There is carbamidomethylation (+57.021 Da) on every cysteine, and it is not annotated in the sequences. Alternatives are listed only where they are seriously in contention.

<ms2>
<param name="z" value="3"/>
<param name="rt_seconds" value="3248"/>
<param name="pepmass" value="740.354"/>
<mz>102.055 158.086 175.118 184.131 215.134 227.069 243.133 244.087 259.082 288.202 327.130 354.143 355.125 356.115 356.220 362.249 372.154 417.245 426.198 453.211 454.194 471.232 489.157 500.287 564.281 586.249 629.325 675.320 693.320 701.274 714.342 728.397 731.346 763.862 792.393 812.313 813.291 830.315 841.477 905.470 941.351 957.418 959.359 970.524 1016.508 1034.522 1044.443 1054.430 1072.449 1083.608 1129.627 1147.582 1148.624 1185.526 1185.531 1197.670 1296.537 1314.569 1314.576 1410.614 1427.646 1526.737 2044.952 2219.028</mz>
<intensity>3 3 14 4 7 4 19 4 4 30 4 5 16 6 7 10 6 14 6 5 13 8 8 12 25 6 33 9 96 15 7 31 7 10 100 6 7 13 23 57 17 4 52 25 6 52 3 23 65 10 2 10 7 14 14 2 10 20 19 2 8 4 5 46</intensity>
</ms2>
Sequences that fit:
* QDQVDDEELLELVEM[+15.9949]EIR: high, 99%
Modifications: oxidation on M15; Neutral mass: 2218.040 Da; Order taken from the database: Q1-Q3, V4-D5
Assigned peaks: y1 at 175.118 | y2 at 288.202 | y3 at 417.245 | y4 at 564.281 | y5 at 693.320 | y6 at 792.393 | y7 at 905.470 | y8 at 1034.522 | y9 at 1147.582 | b3 at 372.154 | b5 at 586.249 | b6 at 701.274 | b7 at 830.315 | b8 at 959.359 | b9 at 1072.449 | b10 at 1185.526 | b11 at 1314.569 | b12 at 1427.646 | b13 at 1526.737 | b17 at 2044.952 | y5-CH4SO at 629.325 | y5-H2O at 675.320 | y6-CH4SO at 728.397 | y7-CH4SO at 841.477 | y8-CH4SO at 970.524 | y8-H2O at 1016.508 | y9-CH4SO at 1083.608 | b2-NH3 at 227.069 | b3-H2O at 354.143 | b3-NH3 at 355.125 | b4-H2O at 453.211 | b4-NH3 at 454.194 | b7-H2O at 812.313 | b7-NH3 at 813.291 | b8-H2O at 941.351 | b9-H2O at 1054.430 | b11-H2O at 1296.537 | b12-NH3 at 1410.614 | a9 at 1044.443 | parent at 2219.028 | internal EL at 243.133 | internal ELL at 356.220 | imm E at 102.055

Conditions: Recorded for this sample: organism: Physcomitrella patens. Proteins were proteolysed with trypsin. Acquired on TripleTOF 5600.